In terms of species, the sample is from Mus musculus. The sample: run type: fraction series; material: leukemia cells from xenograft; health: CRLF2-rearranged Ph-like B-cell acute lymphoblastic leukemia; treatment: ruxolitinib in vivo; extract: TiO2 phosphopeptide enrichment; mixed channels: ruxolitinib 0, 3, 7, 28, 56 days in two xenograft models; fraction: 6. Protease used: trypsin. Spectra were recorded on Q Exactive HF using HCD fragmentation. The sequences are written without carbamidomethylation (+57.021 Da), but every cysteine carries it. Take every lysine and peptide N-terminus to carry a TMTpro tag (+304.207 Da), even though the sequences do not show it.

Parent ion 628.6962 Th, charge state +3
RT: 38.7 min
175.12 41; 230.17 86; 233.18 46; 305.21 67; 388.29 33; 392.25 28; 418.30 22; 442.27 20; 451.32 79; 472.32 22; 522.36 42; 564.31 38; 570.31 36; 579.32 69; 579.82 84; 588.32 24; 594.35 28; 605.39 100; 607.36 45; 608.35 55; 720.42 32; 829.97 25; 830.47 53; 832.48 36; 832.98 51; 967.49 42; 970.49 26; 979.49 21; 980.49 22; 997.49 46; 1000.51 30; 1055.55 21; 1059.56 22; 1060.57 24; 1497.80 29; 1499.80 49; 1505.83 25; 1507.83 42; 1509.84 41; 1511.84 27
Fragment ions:
605.39 y3-CH4SO+
451.32 y1+
305.21 tag ion
608.35 b5++
607.36 parent-CH4SO+++
522.36 y2+
392.25 b1+
Call: SKFDEM[+15.9949]AK
Posterior probability: 0.90
Modified residues: oxidation on M6 | Precursor error: +1.2 ppm | Intensity explained: 26% | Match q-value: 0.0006